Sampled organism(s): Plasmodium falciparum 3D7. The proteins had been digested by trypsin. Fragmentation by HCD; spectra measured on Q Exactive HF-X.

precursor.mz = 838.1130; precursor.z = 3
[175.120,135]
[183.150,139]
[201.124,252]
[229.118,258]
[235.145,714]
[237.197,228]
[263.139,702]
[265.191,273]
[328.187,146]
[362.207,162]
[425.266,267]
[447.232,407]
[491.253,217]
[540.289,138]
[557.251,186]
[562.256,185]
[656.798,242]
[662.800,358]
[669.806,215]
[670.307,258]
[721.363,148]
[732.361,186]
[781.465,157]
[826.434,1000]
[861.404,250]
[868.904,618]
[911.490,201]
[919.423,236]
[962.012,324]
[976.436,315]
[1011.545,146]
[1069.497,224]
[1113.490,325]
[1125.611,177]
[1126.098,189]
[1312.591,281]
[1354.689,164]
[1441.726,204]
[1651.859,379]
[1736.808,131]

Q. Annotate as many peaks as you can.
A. 175.120 = y1; 201.124 = int(VT); 229.118 = int(VE); 235.145 = a2; 263.139 = b2; 328.187 = int(VVE); 362.207 = b3; 425.266 = y3; 491.253 = b4; 540.289 = y4; 721.363 = y12++; 781.465 = y6; 826.434 = y14++; 911.490 = y16++; 962.012 = y17++; 1011.545 = y18++; 1125.611 = y20++; 1354.689 = y11; 1441.726 = y12; 1651.859 = y14

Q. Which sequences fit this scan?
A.
1. YVVEVTGLPISGSWQDLKDHLR [0.99]

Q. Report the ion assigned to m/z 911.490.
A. The annotation at m/z 911.490 is y16++, which stands for the last 16 residues (GLPISGSWQDLKDHLR), charge 2+.